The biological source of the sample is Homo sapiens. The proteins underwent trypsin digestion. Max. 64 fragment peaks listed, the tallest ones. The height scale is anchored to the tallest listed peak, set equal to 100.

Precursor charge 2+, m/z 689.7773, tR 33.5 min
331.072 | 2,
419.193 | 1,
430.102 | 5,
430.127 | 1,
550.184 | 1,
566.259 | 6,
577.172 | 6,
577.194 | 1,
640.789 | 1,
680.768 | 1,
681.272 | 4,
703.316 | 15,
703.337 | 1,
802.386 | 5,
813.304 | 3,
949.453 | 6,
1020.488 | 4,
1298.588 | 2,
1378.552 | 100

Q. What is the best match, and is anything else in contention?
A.
- DY(ph)AFVHFEDR (prob. 99%)

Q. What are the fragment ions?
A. 331.072 a2, 419.193 y3, 430.102 b3, 566.259 y4, 577.172 b4, 640.789 precursor-H3PO4++, 680.768 precursor-H2O++, 681.272 precursor-NH3++, 703.316 y5, 802.386 y6, 813.304 b6, 949.453 y7, 1020.488 y8, 1378.552 precursor

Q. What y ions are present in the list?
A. y3, y4, y5, y6, y7 and y8.

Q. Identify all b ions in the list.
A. b3, b4 and b6.

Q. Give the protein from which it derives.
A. Heterogeneous nuclear ribonucleoprotein R (HNRNPR, O43390), residues 375 to 384.